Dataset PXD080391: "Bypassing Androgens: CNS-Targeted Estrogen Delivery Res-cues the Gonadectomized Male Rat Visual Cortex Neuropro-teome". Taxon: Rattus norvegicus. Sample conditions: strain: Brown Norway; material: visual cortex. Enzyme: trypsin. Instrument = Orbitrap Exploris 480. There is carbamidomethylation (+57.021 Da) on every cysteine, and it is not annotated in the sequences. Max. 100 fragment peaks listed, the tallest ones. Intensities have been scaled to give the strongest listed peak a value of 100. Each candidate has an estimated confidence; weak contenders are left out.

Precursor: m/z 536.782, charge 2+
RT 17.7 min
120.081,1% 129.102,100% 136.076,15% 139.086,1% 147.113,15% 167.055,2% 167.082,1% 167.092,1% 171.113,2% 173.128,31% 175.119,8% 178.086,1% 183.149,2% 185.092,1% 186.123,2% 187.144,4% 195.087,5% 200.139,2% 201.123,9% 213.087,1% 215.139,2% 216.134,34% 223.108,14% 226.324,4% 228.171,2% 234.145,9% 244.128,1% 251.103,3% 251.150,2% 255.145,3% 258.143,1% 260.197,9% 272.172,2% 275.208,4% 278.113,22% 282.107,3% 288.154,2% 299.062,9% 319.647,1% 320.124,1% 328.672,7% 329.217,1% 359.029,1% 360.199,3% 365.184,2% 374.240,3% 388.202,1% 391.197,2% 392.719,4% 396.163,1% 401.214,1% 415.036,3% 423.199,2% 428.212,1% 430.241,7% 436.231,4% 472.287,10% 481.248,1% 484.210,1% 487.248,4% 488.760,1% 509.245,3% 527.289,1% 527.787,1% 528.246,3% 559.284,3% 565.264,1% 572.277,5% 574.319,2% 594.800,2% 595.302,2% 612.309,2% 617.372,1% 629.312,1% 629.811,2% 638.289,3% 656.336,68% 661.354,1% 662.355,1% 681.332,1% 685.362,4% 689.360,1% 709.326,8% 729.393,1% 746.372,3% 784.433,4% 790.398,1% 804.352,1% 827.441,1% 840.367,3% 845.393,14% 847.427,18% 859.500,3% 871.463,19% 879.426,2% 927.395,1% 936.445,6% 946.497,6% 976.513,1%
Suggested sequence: VKCLGNPER
Confidence: 90%
PTMs: only the fixed ones
Explained intensity: 7%
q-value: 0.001
Protein: V-type proton ATPase catalytic subunit A (Atp6v1a, A0A1W2Q641)
Species: Rattus norvegicus
Observed mass: 1071.549 Da
Peak assignments:
175.12  y(1)+
228.17  b(2)+
388.20  b(3)+
401.21  y(3)+
423.20  y(7)++
487.25  y(8)++
572.28  y(5)+
685.36  y(6)+
845.39  y(7)+
Probably co-isolated: HGSNLEAMSK (2+, m/z 537.26): y(1)+ 147.11, b(2)+ 195.09, y(2)+ 234.15, y(3)+ 365.18, b(4)+ 396.16, b(5)+ 509.25, y(5)+ 565.26, b(6)+ 638.29, b(7)+ 709.33, b(8)+ 840.37, y(8)+ 879.43, b(9)+ 927.40, y(9)+ 936.45